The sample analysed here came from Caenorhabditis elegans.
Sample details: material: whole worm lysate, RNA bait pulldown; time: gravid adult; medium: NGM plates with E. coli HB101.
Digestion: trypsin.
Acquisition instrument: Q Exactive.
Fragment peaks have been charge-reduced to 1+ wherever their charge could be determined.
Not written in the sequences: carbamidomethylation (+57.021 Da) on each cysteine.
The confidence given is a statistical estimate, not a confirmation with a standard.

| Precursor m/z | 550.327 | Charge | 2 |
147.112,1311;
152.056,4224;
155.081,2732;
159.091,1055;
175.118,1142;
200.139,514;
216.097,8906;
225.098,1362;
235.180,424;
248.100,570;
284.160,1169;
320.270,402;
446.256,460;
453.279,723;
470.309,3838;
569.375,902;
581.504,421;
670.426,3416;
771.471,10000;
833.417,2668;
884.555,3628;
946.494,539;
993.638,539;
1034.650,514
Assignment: TNITTVPVVR
Estimated confidence: very strong, 99%
Calculated monoisotopic mass: 1098.6397 Da; Share of listed intensity explained: 63%; Bonds covered: 6 of 9; Measured neutral mass: 1098.639 Da
Marked peaks:
147.112,1311 <unassigned>;
152.056,4224 <unassigned>;
155.081,2732 <unassigned>;
159.091,1055 <unassigned>;
175.118,1142 <y1>;
200.139,514 <unassigned>;
216.097,8906 <b2>;
225.098,1362 <unassigned>;
235.180,424 <unassigned>;
248.100,570 <unassigned>;
284.160,1169 <unassigned>;
320.270,402 <unassigned>;
446.256,460 <unassigned>;
453.279,723 <y4-NH3>;
470.309,3838 <y4>;
569.375,902 <y5>;
581.504,421 <unassigned>;
670.426,3416 <y6>;
771.471,10000 <y7>;
833.417,2668 <unassigned>;
884.555,3628 <y8>;
946.494,539 <unassigned>;
993.638,539 <unassigned>;
1034.650,514 <unassigned>